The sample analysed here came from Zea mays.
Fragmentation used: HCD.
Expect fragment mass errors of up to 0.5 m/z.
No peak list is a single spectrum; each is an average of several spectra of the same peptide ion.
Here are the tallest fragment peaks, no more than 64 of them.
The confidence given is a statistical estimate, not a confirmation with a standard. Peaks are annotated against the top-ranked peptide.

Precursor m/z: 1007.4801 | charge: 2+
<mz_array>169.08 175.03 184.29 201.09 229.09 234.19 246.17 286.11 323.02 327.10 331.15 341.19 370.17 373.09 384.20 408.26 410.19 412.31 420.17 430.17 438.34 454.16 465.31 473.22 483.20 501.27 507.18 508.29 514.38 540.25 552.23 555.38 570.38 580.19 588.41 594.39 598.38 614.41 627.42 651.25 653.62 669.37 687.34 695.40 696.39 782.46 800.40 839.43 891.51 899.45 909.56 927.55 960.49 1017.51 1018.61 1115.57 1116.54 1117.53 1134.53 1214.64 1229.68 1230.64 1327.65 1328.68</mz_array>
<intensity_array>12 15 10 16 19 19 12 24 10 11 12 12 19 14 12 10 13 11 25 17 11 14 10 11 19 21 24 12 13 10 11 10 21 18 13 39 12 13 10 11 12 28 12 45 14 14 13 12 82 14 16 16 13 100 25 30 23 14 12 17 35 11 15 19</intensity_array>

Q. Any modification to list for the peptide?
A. Yes, it bears phosphorylation on S12.

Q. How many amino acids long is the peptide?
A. 20 residues.

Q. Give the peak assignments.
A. 234.19 is y2 +SK, 420.17 is y3 +W, 507.18 is y4 +S, 594.39 is y5 +S, 695.40 is y6 +T, 891.51 is y8 +PV, 1115.57 is y10 +GS(ph), 1214.64 is y11 +V, 1327.65 is y12 +L, 229.09 is b2 +DL, 286.11 is b3 +G, 373.09 is b4 +S, 430.17 is b5 +G, 501.27 is b6 +A, 588.41 is b7 +S, 687.34 is b8 +V, 800.40 is b9 +L, 899.45 is b10 +V, 960.49 is y9-H3PO4, 1017.51 is y10-H3PO4, 1229.68 is y12-H3PO4, 1328.68 is y13-H3PO4, 412.31 is b5-H2O, 483.20 is b6-H2O, 570.38 is b7-H2O, 669.37 is b8-H2O, 782.46 is b9-H2O, 201.09 is a2, 473.22 is a6, 696.39 is y6 iso1, 1018.61 is y10-H3PO4 iso1, 1230.64 is y12-H3PO4 iso1

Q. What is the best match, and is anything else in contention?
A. DLGSGASVLVGS(ph)PVTSSWSK (very strong, 99%)

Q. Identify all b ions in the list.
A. b2, b3, b4, b5, b6, b7, b8, b9 and b10.

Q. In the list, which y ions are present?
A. y2, y3, y4, y5, y6, y8, y10, y11 and y12.

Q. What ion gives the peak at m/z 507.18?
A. Peak at m/z 507.18, assigned y4: the last 4 residues (SWSK), charge 1+.